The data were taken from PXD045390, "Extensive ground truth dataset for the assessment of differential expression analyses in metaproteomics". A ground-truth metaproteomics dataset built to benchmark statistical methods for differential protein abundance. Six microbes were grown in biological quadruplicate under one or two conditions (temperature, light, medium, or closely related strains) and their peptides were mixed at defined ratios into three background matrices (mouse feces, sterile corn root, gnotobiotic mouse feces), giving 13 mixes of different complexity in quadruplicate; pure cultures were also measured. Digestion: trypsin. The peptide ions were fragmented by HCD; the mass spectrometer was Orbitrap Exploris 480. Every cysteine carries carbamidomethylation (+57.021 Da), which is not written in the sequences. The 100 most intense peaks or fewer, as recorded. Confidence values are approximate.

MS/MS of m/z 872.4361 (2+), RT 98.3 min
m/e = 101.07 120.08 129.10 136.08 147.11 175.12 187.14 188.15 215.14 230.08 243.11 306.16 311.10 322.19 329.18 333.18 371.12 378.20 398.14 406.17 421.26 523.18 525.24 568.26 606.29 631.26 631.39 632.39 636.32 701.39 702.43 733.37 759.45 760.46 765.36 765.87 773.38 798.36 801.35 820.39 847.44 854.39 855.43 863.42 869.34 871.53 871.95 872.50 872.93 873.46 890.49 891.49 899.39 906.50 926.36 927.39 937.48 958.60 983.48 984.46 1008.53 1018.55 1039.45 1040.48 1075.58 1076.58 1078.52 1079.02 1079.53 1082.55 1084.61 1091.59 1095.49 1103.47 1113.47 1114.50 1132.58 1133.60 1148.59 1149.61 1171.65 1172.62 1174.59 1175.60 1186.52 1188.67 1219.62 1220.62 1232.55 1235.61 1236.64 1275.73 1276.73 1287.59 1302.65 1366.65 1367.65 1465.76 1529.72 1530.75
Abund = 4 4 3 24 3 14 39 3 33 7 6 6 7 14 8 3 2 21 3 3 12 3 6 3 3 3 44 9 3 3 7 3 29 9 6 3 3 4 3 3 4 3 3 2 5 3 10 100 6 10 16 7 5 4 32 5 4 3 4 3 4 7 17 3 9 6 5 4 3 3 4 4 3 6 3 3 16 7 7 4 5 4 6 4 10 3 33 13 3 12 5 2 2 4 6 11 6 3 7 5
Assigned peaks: 175.12 y1, 322.19 y2, 421.26 y3, 631.39 y5, 702.43 y6, 759.45 y7, 890.49 y8, 1018.55 y9, 1075.58 y10, 1132.58 y11, 1219.62 y12, 1366.65 y13, 1529.72 y14, 765.36 y14(2+), 215.14 b2, 378.20 b3, 525.24 b4, 1113.47 b11, 1302.65 y13-CH4SO, 733.37 y14-CH4SO(2+), 187.14 a2, 863.42 precursor-H2O(2+), 243.11 internal GGQ, 311.10 internal YM(+15.99), 398.14 internal YM(+15.99)S, 101.07 immonium Q, 120.08 immonium F, 136.08 immonium Y, 188.15 a2 isotope, 632.39 y5 isotope, 760.46 y7 isotope, 891.49 y8 isotope, 1076.58 y10 isotope, 1133.60 y11 isotope, 1220.62 y12 isotope, 1367.65 y13 isotope
Leading candidate: TLYM(+15.99)SGGQMGAPIVFR
Estimated confidence: 0.99
Modified residues: oxidation on M4; Calculated mass: 1742.8484 Da; Error: +5.3 ppm; Matched intensity: 52%; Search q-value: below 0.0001; Residues the ladder does not order: T1-L2, P12-I13